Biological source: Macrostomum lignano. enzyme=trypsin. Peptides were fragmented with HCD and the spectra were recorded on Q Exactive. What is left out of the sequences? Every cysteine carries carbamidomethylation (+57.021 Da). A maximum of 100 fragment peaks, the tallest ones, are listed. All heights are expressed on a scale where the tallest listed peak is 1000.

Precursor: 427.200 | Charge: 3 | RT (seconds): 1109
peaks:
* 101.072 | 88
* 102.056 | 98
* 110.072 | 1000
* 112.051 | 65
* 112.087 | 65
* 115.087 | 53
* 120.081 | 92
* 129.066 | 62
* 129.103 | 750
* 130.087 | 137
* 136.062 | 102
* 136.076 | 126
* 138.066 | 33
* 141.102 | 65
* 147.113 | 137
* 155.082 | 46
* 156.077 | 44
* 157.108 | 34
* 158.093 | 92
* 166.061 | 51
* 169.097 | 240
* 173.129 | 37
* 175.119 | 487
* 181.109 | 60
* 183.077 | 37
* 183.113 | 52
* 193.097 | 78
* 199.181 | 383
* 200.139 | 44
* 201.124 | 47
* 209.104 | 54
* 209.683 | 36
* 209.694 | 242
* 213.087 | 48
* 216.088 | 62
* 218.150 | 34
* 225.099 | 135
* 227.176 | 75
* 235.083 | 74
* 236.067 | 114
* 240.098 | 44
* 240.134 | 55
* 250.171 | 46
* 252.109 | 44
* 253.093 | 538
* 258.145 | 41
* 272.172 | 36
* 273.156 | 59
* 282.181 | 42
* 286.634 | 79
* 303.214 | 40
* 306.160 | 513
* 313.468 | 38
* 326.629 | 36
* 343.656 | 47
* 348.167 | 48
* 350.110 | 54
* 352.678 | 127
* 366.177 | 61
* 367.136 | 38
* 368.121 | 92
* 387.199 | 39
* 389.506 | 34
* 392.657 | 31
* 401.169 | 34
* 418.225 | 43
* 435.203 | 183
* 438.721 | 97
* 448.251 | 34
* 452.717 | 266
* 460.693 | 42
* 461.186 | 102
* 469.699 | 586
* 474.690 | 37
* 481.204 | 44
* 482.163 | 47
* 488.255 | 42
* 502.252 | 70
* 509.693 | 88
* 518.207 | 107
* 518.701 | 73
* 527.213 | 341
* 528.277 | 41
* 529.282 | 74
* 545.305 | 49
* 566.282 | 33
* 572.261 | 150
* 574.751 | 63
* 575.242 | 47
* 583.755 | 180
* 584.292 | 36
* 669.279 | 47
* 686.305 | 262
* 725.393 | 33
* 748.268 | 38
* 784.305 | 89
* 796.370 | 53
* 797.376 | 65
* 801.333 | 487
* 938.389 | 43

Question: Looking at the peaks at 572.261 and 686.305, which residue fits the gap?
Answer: The match is asparagine (N): gap 114.044, residue mass 114.043.

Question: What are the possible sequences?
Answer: ILDHDNHEMR - firm, 99%

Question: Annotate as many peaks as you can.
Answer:
110.07,immonium H
469.70,y7++
253.09,int(DH)
306.16,y2+
175.12,y1+
801.33,y6+
199.18,a2+
527.21,y8++
686.31,y5+
435.20,y3+
583.76,y9++
572.26,y4+
225.10,int(DH-CO)
518.21,y8-H2O++
461.19,y7-NH3++
102.06,immonium E
368.12,int(DHD)
158.09,y1-NH3+
784.31,y6-NH3+
286.63,y4++
227.18,b2+
518.70,y8-NH3++
112.09,immonium R-NH3
574.75,y9-H2O++
366.18,int(LDH)
240.13,b4++
669.28,y5-NH3+
482.16,int(DHDN)
575.24,y9-NH3++
343.66,y5++
252.11,int(NH)
481.20,int(LDHD)
938.39,y7+
460.69,y7-H2O++
313.47,y7+++
367.14,int(HDN)
389.51,y9+++
157.11,y1-H2O+
401.17,y6++
392.66,y6-NH3++